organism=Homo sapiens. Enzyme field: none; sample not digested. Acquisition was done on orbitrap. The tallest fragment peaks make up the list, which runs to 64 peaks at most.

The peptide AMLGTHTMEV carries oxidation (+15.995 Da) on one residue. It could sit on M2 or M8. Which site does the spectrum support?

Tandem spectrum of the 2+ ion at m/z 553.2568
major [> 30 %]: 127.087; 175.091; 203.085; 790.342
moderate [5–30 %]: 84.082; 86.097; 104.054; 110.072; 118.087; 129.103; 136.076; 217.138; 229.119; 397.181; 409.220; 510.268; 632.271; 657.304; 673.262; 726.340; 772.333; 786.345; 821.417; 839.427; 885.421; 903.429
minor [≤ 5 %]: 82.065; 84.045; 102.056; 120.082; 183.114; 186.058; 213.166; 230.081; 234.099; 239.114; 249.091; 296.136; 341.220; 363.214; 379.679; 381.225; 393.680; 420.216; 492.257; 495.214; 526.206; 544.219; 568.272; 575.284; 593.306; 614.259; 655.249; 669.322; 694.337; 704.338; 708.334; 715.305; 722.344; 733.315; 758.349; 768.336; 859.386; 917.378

What is seen for b2 at 203.085, y7 at 790.342 and y8 at 903.429 fits M8 and does not fit M2. The modification lies on M8, hence AMLGTHTM[+15.9949]EV.

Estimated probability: 99%
Marked peaks: [(84.045, "imm. E-H2O"), (86.097, "imm. L/I"), (102.056, "imm. E"), (104.054, "imm. M"), (110.072, "imm. H"), (118.087, "y1"), (175.091, "a2"), (203.085, "b2"), (229.119, "y2-H2O"), (239.114, "TH internal"), (249.091, "TM[+15.9949] internal"), (296.136, "GTH internal"), (397.181, "GTHT internal"), (409.220, "LGTH internal"), (495.214, "y4"), (568.272, "y5-CH4SO"), (614.259, "y5-H2O"), (632.271, "y5"), (669.322, "y6-CH4SO"), (694.337, "b7-H2O"), (715.305, "y6-H2O"), (726.340, "y7-CH4SO"), (733.315, "y6"), (772.333, "y7-H2O"), (790.342, "y7"), (839.427, "y8-CH4SO"), (859.386, "b8"), (885.421, "y8-H2O"), (903.429, "y8")]